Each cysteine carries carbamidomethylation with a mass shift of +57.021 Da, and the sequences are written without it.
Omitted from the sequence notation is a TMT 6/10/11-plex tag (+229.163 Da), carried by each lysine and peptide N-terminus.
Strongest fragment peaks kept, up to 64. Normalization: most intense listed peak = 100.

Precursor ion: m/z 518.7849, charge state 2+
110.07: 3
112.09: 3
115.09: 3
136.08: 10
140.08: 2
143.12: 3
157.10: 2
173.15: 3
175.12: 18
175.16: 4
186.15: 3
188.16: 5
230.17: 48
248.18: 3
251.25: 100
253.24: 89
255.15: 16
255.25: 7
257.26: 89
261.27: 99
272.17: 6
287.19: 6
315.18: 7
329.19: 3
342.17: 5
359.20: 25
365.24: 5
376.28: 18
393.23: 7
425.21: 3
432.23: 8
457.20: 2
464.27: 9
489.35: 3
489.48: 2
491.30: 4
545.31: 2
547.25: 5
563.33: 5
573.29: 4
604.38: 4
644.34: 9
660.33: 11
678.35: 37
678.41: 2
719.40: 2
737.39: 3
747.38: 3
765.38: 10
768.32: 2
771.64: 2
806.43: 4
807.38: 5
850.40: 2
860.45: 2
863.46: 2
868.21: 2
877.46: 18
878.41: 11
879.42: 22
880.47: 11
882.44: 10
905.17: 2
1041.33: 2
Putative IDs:
#1 YAVDSPR, 99%
Modifications: only the fixed ones | Molecular formula: C43[13C]4H74N11[15N]O14 | Cleavages seen: 5 of 6 | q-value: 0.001 | Source protein: Uncharacterized protein (MGAL_10B078182, A0A8B6EXX3) | Location: 242-248 | Observed mass: 1035.555 Da | Stretches of unproven order: V3-D4
Assignments: 175.12 is y1 +R, 272.17 is y2 +P, 359.20 is y3 +S, 644.34 is y6 +AVD, 393.23 is b1 +Y, 464.27 is b2 +A, 255.15 is y2-NH3, 342.17 is y3-NH3, 457.20 is y4-NH3, 365.24 is a1, 112.09 is R-NH3 immonium, 136.08 is Y immonium, 230.17 is intact tag

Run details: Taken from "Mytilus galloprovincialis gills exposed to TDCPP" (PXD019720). Sample species: Mytilus galloprovincialis. The sample: run type: fraction series; material: gills; mixed conditions: control, solvent control (acetone) and TDCPP 10 µg/L at 7 and 28 days; extract: high pH reversed-phase peptide fraction; fraction: fraction 2. Protease used: trypsin. Spectra were acquired on LTQ Orbitrap Elite.